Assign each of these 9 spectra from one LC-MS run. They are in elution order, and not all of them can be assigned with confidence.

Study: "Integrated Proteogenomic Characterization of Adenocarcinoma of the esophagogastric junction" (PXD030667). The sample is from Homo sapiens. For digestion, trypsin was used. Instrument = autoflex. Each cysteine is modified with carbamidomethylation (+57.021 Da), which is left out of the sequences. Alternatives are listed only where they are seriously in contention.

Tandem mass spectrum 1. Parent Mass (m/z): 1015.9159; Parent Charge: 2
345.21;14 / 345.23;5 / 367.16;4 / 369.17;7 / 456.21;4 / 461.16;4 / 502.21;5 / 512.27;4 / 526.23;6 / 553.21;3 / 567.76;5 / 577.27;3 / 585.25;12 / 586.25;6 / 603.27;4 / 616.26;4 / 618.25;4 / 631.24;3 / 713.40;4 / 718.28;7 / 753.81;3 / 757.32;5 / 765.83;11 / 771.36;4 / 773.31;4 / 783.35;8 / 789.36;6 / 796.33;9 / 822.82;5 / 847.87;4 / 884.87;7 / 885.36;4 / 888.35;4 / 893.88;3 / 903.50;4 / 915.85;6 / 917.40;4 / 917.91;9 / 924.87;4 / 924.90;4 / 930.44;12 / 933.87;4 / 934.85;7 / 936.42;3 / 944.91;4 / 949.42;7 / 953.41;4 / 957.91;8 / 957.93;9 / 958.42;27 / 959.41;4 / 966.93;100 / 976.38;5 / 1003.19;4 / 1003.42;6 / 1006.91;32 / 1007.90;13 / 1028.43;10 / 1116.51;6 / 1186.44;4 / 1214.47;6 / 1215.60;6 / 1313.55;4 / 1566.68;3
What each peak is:
345.21: y3 +PTK
526.23: y4 +T(+79.97)
1028.43: y8
1214.47: y10 +AD
1313.55: y11 +V
822.82: y14++ +DTD
502.21: b4
603.27: b5 +T
718.28: b6 +D
1003.42: b9 +VAD
713.40: y6-H3PO4
953.41: y7-H2O
930.44: y8-H3PO4
1116.51: y10-H3PO4
1215.60: y11-H3PO4
585.25: b5-H2O
586.25: b5-NH3
893.88: b16-H3PO4++
933.87: b16-H2O++
966.93: precursor-H3PO4++
1006.91: precursor-H2O++
Leading candidate: EKEDTDVADGCRET(+79.97)PTK [98%]
Matched intensity: 51% | Order not fixed by the main ion series: E1-E3, A8-D9, G10-E13, P15-K17

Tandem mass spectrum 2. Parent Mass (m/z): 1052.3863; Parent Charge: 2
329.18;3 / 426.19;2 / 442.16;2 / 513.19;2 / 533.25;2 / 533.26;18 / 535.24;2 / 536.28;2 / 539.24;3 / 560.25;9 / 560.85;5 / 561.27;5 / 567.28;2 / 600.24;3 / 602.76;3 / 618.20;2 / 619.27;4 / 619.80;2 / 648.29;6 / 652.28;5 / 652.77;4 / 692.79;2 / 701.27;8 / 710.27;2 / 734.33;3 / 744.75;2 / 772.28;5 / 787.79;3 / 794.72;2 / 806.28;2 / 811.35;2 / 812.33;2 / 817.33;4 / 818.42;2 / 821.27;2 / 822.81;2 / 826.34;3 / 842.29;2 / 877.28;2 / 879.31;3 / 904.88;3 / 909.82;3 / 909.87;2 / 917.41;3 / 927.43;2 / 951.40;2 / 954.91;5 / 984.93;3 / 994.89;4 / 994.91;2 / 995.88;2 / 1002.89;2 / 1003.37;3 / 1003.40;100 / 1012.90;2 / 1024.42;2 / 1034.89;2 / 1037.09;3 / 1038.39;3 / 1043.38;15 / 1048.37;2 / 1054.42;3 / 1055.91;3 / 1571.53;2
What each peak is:
533.26: y5
648.29: y6 +D
560.25: y10++
701.27: y12++ +S(+79.97)D
822.81: y15++ +AGD
1571.53: b15
652.28: y12-H3PO4++
817.33: y16-H3PO4++
442.16: b5-H2O
513.19: b6-H2O
772.28: b9-H3PO4
821.27: b16-NH3++
1003.40: precursor-H3PO4++
1043.38: precursor-H2O++
Leading candidate: (-17.03)-QSSSSAGDS(+79.97)DGEREDSAAER [90%]
Matched intensity: 57% | Order not fixed by the main ion series: Q1-S5, A6-D8, S9-D10, G11-E14, S16-R20

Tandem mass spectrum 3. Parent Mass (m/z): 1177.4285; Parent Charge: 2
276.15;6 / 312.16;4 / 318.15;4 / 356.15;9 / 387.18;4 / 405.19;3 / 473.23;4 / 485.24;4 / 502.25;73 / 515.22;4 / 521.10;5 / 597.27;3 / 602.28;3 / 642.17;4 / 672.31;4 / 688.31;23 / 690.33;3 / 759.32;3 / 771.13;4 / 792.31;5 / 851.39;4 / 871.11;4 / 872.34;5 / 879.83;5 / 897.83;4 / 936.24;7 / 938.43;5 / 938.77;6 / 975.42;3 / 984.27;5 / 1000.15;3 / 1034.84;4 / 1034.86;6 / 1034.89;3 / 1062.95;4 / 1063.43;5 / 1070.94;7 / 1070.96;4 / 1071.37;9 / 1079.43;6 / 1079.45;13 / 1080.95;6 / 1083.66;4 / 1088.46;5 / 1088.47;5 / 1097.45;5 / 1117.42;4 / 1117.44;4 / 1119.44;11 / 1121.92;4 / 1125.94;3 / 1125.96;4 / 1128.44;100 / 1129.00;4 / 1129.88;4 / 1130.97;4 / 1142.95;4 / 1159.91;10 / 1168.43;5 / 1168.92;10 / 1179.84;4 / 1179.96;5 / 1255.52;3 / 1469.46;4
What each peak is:
276.15: y2 +EK
405.19: y3 +E
502.25: y4 +P
688.31: y6 +GE
1071.37: y9 +S(+79.97)TD
1034.86: y17++
759.32: b7
1168.43: b10 +KS(+79.97)N
387.18: y3-H2O
1088.46: y10-H3PO4
1070.94: y19-H3PO4++
1128.44: precursor-H3PO4++
1168.92: precursor-NH3++
Leading candidate: DAVETNEKS(+79.97)NDS(+79.97)TDGEPEEK [35%] or DAVET(+79.97)NEKSNDS(+79.97)TDGEPEEK [25%] or DAVETNEKSNDS(+79.97)T(+79.97)DGEPEEK [15%] or DAVETNEKS(+79.97)NDST(+79.97)DGEPEEK [10%]
Same sequence; the site is what is uncertain.

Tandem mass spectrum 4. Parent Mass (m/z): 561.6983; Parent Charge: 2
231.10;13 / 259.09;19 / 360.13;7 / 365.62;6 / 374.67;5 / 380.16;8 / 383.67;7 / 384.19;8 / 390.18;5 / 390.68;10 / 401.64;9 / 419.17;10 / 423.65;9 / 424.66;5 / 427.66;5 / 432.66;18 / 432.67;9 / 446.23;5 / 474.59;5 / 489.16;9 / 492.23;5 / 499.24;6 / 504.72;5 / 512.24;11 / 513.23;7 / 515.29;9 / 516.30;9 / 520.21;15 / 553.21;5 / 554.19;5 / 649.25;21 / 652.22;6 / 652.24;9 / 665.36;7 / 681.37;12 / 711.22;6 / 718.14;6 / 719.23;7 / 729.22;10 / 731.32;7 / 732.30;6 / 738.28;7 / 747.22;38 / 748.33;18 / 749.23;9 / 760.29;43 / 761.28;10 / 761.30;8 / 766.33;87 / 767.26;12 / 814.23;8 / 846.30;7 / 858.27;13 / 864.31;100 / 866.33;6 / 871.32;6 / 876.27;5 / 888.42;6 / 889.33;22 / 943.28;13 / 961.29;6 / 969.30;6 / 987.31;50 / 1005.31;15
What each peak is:
652.24: y5
767.26: y6 +D
864.31: y7 +P
432.66: y7++
259.09: b2 +EE
876.27: b7
1005.31: b8 +E
749.23: y6-H2O
766.33: y7-H3PO4
846.30: y7-H2O
383.67: y7-H3PO4++
423.65: y7-H2O++
858.27: b7-H2O
987.31: b8-H2O
231.10: a2
747.22: int(PDHS(+79.97)TE)
Leading candidate: EEPDHS(+79.97)TEV [90%] or EEPDHST(+79.97)EV [5%]
Same sequence; the site is what is uncertain.
Matched intensity: 49% | Order not fixed by the main ion series: H5-T7

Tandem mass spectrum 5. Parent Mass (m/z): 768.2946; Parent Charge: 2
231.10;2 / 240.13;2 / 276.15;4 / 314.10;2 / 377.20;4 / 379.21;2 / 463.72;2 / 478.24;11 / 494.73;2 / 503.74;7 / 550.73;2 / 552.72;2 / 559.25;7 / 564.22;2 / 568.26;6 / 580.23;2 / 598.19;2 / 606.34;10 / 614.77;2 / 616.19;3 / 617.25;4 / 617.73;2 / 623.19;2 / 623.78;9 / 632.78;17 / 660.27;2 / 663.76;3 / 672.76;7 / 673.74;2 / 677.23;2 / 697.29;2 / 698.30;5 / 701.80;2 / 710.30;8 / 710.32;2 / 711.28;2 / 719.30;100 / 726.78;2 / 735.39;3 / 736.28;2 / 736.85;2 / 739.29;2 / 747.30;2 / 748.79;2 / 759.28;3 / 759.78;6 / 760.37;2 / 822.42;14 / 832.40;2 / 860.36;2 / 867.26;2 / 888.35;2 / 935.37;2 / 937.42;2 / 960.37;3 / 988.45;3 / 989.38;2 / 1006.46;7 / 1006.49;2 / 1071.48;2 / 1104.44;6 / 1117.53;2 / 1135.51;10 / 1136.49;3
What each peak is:
276.15: y2 +EK
377.20: y3 +T
478.24: y4 +T
606.34: y5 +K
735.39: y6 +E
822.42: y7 +S
1104.44: y9 +S(+79.97)D
552.72: y9++
617.25: y10++ +E
1006.46: y9-H3PO4
503.74: y9-H3PO4++
1135.51: y10-H3PO4
568.26: y10-H3PO4++
632.78: y11-H3PO4++
672.76: y11-H2O++
616.19: b5-H3PO4
960.37: b8-H3PO4
719.30: precursor-H3PO4++
759.28: precursor-H2O++
759.78: precursor-NH3++
231.10: int(TE)
Leading candidate: (+42.01)-MEES(+79.97)DSEKTTEK [99%]
Matched intensity: 69% | Order not fixed by the main ion series: M1-E2, S4-D5, E11-K12

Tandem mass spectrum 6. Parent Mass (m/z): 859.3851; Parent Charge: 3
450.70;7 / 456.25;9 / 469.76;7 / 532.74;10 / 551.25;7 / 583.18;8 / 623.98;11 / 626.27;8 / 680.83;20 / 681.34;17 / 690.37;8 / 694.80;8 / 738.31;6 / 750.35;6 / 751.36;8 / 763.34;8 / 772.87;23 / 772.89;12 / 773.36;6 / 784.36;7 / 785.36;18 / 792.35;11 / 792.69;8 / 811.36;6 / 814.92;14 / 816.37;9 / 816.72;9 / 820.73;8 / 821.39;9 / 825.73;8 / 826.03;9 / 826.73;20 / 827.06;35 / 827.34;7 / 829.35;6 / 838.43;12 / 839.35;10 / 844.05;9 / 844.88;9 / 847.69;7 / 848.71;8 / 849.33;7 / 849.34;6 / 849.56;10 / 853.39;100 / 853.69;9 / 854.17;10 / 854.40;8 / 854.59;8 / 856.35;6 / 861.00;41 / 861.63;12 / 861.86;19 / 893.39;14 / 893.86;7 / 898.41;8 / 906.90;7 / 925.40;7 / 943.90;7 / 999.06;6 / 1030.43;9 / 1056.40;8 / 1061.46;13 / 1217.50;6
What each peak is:
456.25: y4
690.37: y6 +PH
680.83: y13++
772.87: y15++ +PS
816.37: y23+++
681.34: b6
893.39: b17++
943.90: b18++ +T
750.35: b7-H3PO4
826.73: precursor-H3PO4+++
853.39: precursor-H2O+++
827.06: precursor-H3PO4+++ iso1
Leading candidate: EPRPNSS(+79.97)PSPSPGQASETPHPRPS [50%] or EPRPNSSPS(+79.97)PSPGQASETPHPRPS [35%]
Same sequence; the site is what is uncertain.

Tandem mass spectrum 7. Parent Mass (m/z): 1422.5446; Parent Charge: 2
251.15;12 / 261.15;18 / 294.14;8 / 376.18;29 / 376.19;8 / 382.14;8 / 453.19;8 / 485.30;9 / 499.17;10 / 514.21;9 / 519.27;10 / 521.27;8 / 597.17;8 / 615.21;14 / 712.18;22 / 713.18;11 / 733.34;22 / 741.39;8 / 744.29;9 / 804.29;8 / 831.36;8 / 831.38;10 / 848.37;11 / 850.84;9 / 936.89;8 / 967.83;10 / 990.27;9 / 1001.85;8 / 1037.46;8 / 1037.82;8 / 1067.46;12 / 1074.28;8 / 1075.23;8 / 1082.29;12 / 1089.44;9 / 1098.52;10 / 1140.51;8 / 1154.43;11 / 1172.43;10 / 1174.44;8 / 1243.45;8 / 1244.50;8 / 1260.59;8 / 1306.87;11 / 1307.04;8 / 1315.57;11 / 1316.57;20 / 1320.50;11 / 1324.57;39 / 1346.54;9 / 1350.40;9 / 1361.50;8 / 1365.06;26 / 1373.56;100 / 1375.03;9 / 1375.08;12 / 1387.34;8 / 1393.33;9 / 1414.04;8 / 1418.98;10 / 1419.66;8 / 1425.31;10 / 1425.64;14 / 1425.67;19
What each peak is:
261.15: y3 +GGK
376.19: y4 +D
733.34: y7 +KND
848.37: y8 +D
1098.52: y10 +HL
712.18: b7
1350.40: b13
831.36: y8-NH3
1320.50: y25-H2O++
499.17: b6-H3PO4
1082.29: b11-H3PO4
1373.56: precursor-H3PO4++
1414.04: precursor-NH3++
Leading candidate: GEGGS(+79.97)EDGS(+79.97)EDGLPEGIHLDKNDDGGK [90%]
Matched intensity: 31% | Order not fixed by the main ion series: G1-D7, G8-L13, P14-I17, H18-L19, K21-D23, G25-K27

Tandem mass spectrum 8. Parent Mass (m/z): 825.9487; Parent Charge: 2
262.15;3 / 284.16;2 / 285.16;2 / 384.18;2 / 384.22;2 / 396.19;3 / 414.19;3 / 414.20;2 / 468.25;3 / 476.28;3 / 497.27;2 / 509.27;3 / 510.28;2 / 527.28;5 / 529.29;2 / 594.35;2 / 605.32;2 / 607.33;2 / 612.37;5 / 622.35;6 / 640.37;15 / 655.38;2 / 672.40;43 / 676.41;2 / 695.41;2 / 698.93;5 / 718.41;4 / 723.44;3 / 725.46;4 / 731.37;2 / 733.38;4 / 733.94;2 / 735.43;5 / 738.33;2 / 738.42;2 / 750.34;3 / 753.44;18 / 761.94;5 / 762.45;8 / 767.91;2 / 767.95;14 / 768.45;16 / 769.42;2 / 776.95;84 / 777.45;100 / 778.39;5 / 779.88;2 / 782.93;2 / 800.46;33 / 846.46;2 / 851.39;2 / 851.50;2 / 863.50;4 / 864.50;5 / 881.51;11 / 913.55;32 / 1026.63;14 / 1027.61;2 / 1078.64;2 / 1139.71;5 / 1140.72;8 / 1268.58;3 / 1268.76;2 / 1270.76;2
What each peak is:
262.15: y2 +SR
476.28: y4 +TI
672.40: y6 +PV
800.46: y7 +Q
913.55: y8 +L
1026.63: y9 +L
1139.71: y10 +L
1268.76: y11 +E
698.93: y12++ +K
738.33: b6
655.38: y6-NH3
733.94: y13-NH3++
285.16: b3-H3PO4
414.20: b4-H3PO4
527.28: b5-H3PO4
640.37: b6-H3PO4
753.44: b7-H3PO4
881.51: b8-H3PO4
776.95: precursor-H3PO4++
777.45: precursor-H3PO4++ iso1
Leading candidate: S(+79.97)SKELLLQPVTISR [85%] or SS(+79.97)KELLLQPVTISR [10%]
Same sequence; the site is what is uncertain.
Matched intensity: 71% | Order not fixed by the main ion series: S1-S2, P9-V10, T11-I12, S13-R14

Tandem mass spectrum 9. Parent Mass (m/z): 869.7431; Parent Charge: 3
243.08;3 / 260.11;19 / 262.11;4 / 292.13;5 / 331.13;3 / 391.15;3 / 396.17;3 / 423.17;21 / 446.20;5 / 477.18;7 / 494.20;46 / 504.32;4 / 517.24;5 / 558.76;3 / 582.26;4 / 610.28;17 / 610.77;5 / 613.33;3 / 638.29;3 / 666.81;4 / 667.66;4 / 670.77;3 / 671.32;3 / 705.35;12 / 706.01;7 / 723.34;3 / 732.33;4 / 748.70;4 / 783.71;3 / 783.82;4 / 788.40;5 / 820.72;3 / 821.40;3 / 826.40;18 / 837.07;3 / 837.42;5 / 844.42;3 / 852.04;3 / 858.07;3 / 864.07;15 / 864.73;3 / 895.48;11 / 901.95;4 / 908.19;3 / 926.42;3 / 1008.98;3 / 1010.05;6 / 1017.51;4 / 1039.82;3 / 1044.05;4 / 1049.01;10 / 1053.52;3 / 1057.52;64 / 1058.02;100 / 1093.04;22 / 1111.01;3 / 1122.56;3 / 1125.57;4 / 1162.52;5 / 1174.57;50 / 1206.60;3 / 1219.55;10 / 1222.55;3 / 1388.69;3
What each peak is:
504.32: y4
671.32: y5 +S(+79.97)
1219.55: y10
610.28: y10++
666.81: y11++ +L
837.42: y14++ +VEI
1008.98: y17++ +NTQ
1057.52: y18++ +P
1093.04: y19++ +A
1174.57: y20++ +Y
260.11: b2 +MQ
423.17: b3 +Y
494.20: b4 +A
1162.52: b10
1388.69: b12 +IL
1049.01: y18-NH3++
1044.05: y19-H3PO4++
1125.57: y20-H3PO4++
243.08: b2-NH3
477.18: b4-NH3
1222.55: b21-NH3++
864.07: precursor-NH3+++
292.13: int(QY)
446.20: int(YAPN)
1058.02: y18++ iso1
Leading candidate: MQYAPNTQVEILPQGHES(+79.97)PIFK [90%]
Matched intensity: 72% | Order not fixed by the main ion series: M1-Q2, N6-Q8, V9-E10, P13-E17, P19-K22